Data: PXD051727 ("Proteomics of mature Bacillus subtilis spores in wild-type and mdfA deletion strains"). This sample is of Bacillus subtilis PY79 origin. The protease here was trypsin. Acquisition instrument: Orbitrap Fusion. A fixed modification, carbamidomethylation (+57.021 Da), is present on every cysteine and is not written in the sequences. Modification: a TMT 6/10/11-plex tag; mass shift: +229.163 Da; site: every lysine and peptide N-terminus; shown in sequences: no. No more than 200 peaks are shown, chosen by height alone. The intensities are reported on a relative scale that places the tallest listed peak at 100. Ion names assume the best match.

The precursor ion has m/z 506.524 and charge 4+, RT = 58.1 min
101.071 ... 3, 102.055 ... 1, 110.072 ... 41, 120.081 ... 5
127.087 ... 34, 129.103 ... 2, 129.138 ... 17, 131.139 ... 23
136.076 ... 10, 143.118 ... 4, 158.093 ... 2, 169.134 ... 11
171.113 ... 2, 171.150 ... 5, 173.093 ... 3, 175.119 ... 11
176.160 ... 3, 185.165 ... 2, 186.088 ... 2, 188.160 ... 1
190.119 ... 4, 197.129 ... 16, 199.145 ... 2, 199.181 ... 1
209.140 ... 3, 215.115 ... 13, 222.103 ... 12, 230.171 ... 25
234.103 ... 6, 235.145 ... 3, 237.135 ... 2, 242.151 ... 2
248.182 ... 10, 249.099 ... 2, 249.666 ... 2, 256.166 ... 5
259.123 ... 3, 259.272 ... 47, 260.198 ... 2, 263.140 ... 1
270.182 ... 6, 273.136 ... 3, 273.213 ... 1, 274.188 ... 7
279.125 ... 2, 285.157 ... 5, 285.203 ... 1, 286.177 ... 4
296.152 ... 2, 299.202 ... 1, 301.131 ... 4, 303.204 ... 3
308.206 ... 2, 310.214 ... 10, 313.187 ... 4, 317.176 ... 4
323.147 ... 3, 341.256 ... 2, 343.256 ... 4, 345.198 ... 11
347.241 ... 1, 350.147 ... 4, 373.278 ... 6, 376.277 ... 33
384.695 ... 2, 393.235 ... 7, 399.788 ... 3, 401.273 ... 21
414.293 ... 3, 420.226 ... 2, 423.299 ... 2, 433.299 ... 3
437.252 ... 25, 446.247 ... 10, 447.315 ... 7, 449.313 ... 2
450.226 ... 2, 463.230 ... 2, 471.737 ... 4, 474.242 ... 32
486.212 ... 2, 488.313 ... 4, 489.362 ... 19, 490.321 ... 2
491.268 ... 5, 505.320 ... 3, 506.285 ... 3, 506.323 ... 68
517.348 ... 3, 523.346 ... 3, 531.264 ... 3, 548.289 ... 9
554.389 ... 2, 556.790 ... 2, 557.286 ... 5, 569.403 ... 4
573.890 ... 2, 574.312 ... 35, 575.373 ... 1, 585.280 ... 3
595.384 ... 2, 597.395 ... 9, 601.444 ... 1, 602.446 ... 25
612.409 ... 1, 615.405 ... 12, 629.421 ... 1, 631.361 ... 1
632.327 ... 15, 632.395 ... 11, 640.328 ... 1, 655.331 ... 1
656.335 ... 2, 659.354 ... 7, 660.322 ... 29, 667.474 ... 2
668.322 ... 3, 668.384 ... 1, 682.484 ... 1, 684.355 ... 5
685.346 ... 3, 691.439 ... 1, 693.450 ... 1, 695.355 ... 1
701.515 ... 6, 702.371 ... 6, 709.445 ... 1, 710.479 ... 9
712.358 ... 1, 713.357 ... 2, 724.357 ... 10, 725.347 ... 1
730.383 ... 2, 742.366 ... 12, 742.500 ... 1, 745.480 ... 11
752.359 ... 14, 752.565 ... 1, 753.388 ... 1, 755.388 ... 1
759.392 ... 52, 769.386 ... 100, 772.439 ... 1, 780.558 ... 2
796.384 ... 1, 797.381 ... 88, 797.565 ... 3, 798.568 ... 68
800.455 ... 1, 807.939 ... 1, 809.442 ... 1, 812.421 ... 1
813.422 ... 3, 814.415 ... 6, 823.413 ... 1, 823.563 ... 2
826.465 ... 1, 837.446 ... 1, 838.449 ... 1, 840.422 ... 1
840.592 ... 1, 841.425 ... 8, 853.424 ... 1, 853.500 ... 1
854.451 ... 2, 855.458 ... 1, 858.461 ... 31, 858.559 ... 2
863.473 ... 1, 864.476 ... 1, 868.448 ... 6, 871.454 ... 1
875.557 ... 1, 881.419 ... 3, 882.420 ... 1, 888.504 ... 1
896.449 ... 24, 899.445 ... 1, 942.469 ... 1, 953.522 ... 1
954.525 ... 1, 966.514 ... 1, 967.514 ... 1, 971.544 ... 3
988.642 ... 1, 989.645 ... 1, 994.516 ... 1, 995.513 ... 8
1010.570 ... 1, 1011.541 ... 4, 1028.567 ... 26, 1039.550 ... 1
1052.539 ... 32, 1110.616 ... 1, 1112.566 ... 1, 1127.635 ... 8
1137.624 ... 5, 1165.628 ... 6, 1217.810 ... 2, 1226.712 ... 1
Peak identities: 175.119 [y_1 +R]; 274.188 [y_2 +V]; 437.252 [y_3 +Y]; 574.312 [y_4 +H]; 702.371 [y_5 +Q]; 759.392 [y_6 +G]; 858.461 [y_7 +V]; 971.544 [y_8 +L]; 1028.567 [y_9 +G]; 1127.635 [y_10 +V]; 1226.712 [y_11 +V]; 345.198 [b_1 +D]; 474.242 [b_2 +E]; 660.322 [b_3 +W]; 797.381 [b_4 +H]; 896.449 [b_5 +V]; 995.513 [b_6 +V]; 1052.539 [b_7 +G]; 1165.628 [b_8 +L]; 158.093 [y_1-NH3]; 420.226 [y_3-NH3]; 557.286 [y_4-NH3]; 685.346 [y_5-NH3]; 742.366 [y_6-NH3]; 1011.541 [y_9-NH3]; 1110.616 [y_10-NH3]; 446.247 [a_2]; 632.327 [a_3]; 769.386 [a_4]; 868.448 [a_5]; 1137.624 [a_8]; 143.118 [int(GL-CO)]; 171.113 [int(GL)]; 171.150 [int(VV-CO)]; 186.088 [int(GQ)]; 199.145 [int(VV)]; 209.140 [int(HV-CO)]; 235.145 [int(YV-CO)]; 237.135 [int(HV)]; 256.166 [int(VVG)]; 263.140 [int(YV)]; 270.182 [int(VGL)]; 273.136 [int(HY-CO)]; 285.157 [int(VGQ)]; 301.131 [int(HY)]; 323.147 [int(GQH)]; 486.212 [int(GQHY)]; 101.071 [imm Q]; 102.055 [imm E]; 110.072 [imm H]; 136.076 [imm Y]; 230.171 [cleaved tag]; 129.138 [reporter]; 131.139 [reporter]
Assignment: DEWHVVGLVGQHYVR
Probability correct: 99%
Mods: only the fixed ones
Elemental formula: C90[13C]4H140N25[15N]O24
Theoretical neutral mass: 2022.0638 Da
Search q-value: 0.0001
Protein: Putative phage-related protein YobO (yobO, O34433)
Organism: Bacillus subtilis
Precursor neutral mass: 2022.067 Da